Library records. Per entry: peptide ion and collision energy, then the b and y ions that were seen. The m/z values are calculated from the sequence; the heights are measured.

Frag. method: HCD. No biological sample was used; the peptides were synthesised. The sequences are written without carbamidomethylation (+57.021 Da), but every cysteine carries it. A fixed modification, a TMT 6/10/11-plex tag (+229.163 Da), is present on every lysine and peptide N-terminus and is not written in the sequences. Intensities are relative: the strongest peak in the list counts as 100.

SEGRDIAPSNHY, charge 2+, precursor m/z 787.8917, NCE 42
317.202	34	b1
319.140	100	y2
444.243	15	b6²⁺
446.245	51	b2
479.761	20	b7²⁺
503.266	17	b3
617.268	54	y5
628.825	54	b10²⁺
659.367	24	b4
774.394	80	b5
887.478	24	b6
958.516	41	b7
1129.538	20	y10
1142.600	20	b9
1256.643	98	b10

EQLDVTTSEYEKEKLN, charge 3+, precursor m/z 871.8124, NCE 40
359.213	50	b1
487.271	48	b2
545.355	3	y5²⁺
600.355	18	b3
603.403	15	y3
609.877	4	y6²⁺
691.408	7	y7²⁺
715.382	100	b4
732.445	11	y4
799.445	5	y9²⁺
814.451	22	b5
849.969	3	y10²⁺
915.498	8	b6
941.496	4	b12²⁺
1006.017	4	b13²⁺
1007.541	6	y13²⁺
1016.546	5	b7

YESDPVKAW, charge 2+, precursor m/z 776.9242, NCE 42
393.234	20	b1
522.276	22	b2
609.308	13	b3
633.392	17	y3
639.361	7	b7²⁺
724.335	100	b4
732.461	4	y4
821.388	10	b5
829.513	38	y5
920.456	11	b6
944.540	2	y6
1031.572	2	y7
1160.615	2	y8

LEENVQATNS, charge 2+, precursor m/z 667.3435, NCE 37
220.093	8	y2
321.140	2	y3
343.254	9	b1
472.297	16	b2
601.339	23	b3
715.382	100	b4
814.451	44	b5
942.509	29	b6
1013.547	9	b7
1114.594	1	b8

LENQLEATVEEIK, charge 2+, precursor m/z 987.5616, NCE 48
343.254	100	b1
376.276	62	y1
472.297	81	b2
489.360	29	y2
586.340	63	b3
618.402	11	y3
714.398	74	b4
747.445	8	y4
827.482	32	b5
956.525	31	b6
1027.562	12	b7
1128.610	4	b8